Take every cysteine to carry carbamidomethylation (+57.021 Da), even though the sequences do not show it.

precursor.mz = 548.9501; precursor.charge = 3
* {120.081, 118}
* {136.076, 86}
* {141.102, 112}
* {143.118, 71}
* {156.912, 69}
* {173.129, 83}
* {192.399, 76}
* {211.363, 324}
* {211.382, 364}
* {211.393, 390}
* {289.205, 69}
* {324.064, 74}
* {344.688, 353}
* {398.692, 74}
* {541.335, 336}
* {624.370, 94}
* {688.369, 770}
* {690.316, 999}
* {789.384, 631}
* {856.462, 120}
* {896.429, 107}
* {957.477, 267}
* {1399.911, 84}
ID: KIADLM(ox)PAVGSDQQR (good, 90%)
Precursor mass error: -1.0 ppm; Share of listed intensity explained: 63%; From protein: Slr1855 protein (slr1855, P73606); Precursor neutral mass: 1643.828 Da; Order taken from the database: K1-L5, P7-A8, G10-R15
Assignments: y6 at 690.316, y7 at 789.384, y9 at 957.477, b5 at 541.335, b6 at 688.369, b6++ at 344.688, b8 at 856.462, b6-CH4SO at 624.370

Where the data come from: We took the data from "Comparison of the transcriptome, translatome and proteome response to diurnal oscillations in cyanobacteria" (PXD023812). This one is from Synechocystis sp. PCC 6803 substr. GT-I. Bead-beating lysis in 8 M urea/TEAB, DTT/CAA reduction-alkylation, Lys-C then trypsin digestion, C18 Sep-Pak cleanup; nanoLC on 50 cm C18 column, 90 min gradient, Q Exactive HF data-dependent Top 8 acquisition. Experimental condition: strain: PCC 6803 substrain GT-I; material: cells; medium: BG-11; setting: turbidostat photobioreactor, artificial day-night light regime, 7% CO2. Protease: trypsin. How were the spectra acquired? On Q Exactive HF, using HCD.